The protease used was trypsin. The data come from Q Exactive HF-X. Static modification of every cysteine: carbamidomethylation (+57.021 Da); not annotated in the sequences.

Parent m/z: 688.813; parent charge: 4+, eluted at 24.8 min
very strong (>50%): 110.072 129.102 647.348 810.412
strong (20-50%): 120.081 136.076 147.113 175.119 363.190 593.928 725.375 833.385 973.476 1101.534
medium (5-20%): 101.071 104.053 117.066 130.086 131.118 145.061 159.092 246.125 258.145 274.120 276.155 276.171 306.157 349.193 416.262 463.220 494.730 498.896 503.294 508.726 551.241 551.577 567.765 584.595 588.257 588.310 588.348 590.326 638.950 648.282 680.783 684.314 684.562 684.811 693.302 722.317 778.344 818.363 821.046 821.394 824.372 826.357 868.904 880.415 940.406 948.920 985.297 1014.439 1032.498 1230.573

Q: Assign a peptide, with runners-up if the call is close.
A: GSFKPAHMCAPNSHEQYYGSSGALR
Reliability: almost certain

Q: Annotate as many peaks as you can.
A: Q immonium (101.071), M immonium (104.053), H immonium (110.072), a(2) (117.066), F immonium (120.081), Y immonium (136.076), b(2) (145.061), y(1) (175.119), b(3)-H2O (274.120), internal FK (276.171), internal PAH (306.157), b(7)^2 (363.190), y(4) (416.262), y(5) (503.294), b(9)^2 (508.726), b(15)^3 (551.241), b(15)^3 13C (551.577), b(6) (588.310), y(6) (590.326), b(16)^3 (593.928), y(7) (647.348), b(17)^3 (648.282), precursor-NH3^4 (684.562), precursor-NH3^4 13C (684.811), b(13)^2 (693.302), y(19)^3 (722.317), b(7) (725.375), y(21)^3 (778.344), y(8) (810.412), y(22)^3 (821.046), y(15)-H2O^2 (824.372), b(15)^2 (826.357), y(15)^2 (833.385), y(16)^2 (868.904), y(17)-NH3^2 (940.406), y(17)^2 (948.920), y(9) (973.476), y(18)^2 (1014.439), y(10) (1101.534), y(11) (1230.573)

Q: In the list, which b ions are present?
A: b2, b6, b7, b9, b13, b15, b16 and b17.